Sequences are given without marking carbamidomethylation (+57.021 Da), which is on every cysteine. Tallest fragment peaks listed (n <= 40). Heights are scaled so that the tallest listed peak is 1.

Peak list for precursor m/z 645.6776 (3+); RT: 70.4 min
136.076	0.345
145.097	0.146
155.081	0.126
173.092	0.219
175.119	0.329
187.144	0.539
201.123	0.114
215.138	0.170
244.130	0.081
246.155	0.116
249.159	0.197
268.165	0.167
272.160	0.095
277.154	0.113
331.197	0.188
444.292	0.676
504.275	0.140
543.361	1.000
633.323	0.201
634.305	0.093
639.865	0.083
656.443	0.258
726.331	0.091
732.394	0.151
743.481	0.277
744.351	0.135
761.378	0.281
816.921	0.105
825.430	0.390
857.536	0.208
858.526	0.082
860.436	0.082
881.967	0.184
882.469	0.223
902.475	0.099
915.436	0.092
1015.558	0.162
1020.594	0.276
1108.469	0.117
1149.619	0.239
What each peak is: 175.119 (y1+ +R), 444.292 (y4+ +GLV), 543.361 (y5+ +V), 656.443 (y6+ +I), 743.481 (y7+ +S), 857.536 (y8+ +N), 1020.594 (y9+ +Y), 1149.619 (y10+ +E), 732.394 (y13++ +ADK), 825.430 (y15++ +GE), 881.967 (y16++ +L), 173.092 (b2+ +AT), 915.436 (b9+), 816.921 (y15-NH3++), 155.081 (b2-H2O+), 268.165 (b3-H2O+), 145.097 (a2+), 187.144 (int(TL-CO)), 201.123 (int(SI)), 215.138 (int(TL)), 244.130 (int(DK)), 272.160 (int(TLG)), 136.076 (immonium Y), 882.469 (y16++ isotope)
Top hit: ATLGEADKEYNSIVGLVR, 0.99
Mods: none
Chemical formula: C84H139N23O29
Precursor mass error: +0.0 ppm
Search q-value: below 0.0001
Measured neutral mass: 1934.011 Da
Order not fixed by the main ion series: A1-T2, G4-E5, A6-K8, G15-V17

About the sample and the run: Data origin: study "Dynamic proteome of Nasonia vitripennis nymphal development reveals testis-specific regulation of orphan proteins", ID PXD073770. The sample was taken from Nasonia vitripennis. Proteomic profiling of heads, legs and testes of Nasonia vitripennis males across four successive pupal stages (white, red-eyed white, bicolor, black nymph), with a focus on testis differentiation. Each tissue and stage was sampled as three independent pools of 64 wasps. Protease: trypsin. The instrument used was Q Exactive HF.